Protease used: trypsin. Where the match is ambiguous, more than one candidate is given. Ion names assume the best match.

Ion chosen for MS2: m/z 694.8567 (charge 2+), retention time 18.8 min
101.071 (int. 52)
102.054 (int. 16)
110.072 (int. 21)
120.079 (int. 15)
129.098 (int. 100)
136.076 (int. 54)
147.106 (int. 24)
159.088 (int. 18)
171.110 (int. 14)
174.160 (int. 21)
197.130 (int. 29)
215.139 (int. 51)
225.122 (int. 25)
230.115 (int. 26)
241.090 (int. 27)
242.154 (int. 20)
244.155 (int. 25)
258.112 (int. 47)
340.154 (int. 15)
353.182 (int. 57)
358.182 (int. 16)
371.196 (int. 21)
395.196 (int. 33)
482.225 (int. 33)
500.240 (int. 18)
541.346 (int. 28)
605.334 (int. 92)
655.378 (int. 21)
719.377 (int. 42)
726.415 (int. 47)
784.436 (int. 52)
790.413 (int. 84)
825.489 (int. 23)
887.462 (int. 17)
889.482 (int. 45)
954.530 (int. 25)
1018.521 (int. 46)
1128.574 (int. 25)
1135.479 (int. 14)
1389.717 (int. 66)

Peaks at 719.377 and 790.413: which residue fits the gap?
The residue mass of alanine (A) is 71.037, which matches the gap of 71.036.

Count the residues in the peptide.
The peptide is 12 residues long.

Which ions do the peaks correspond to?
- 605.334: y5
- 790.413: y7
- 353.182: b3-H2O
- 101.071: immonium Q
- 215.139: a2
- 726.415: y7-CH4SO
- 1018.521: y9
- 889.482: y8
- 719.377: y6
- 395.196: y3
- 482.225: b4-H2O
- 954.530: y9-CH4SO
- 225.122: b2-H2O
- 1128.574: y10-H2O
- 825.489: y8-CH4SO
- 655.378: y6-CH4SO
- 371.196: b3
- 500.240: b4
- 358.182: internal-PIM[Oxidation]
- 102.054: a1

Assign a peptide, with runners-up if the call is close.
- ELQEVANPIM[Oxidation]TK [confident, 99%]

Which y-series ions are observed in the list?
y3, y5, y6, y7, y8 and y9.

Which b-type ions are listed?
b3 and b4.

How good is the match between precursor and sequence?
By calculation the m/z is 694.8581, which means an error of -2.1 ppm.

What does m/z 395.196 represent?
The peak at m/z 395.196 is y3: the last 3 residues (MTK), charge 1+.